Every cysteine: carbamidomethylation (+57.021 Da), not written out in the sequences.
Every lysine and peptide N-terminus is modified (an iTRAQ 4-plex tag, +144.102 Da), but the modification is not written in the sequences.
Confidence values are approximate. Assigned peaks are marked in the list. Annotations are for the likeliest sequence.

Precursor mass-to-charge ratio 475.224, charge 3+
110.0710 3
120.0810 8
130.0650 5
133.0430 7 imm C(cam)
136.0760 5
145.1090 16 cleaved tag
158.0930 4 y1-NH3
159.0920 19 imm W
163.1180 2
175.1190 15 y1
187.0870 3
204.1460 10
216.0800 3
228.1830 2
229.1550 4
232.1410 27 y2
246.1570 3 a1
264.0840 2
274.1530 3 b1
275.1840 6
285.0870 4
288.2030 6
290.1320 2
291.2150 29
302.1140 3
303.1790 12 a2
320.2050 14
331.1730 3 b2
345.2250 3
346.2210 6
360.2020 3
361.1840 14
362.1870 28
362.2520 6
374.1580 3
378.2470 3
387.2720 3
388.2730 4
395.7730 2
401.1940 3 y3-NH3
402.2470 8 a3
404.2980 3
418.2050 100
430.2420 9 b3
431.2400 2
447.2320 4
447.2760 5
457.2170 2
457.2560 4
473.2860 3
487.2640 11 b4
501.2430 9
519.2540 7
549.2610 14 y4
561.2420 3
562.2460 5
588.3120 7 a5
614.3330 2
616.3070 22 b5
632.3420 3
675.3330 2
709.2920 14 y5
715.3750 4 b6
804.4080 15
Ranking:
- EGVGEVCMWGR: 0.99
Mods: only the fixed ones | Elemental formula: C57[13C]3H94N17[15N]O18S2 | Calculated mass: 1422.6506 Da | Bonds covered: 9 of 10 | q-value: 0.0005 | Protein: Long-chain-fatty-acid--CoA ligase ACSBG2 (Acsbg2, Q2XU92) | Residues: 459-469 | Species: Mus musculus | Precursor neutral mass: 1422.650 Da

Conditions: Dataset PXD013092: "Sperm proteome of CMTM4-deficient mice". Source organism: Mus musculus. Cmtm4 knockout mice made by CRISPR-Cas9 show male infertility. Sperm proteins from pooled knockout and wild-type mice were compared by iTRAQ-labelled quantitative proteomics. Sample details: material: sperm; itraq mix: Cmtm4 knockout and wild type. enzyme=trypsin. Mass spectrometer: Q Exactive.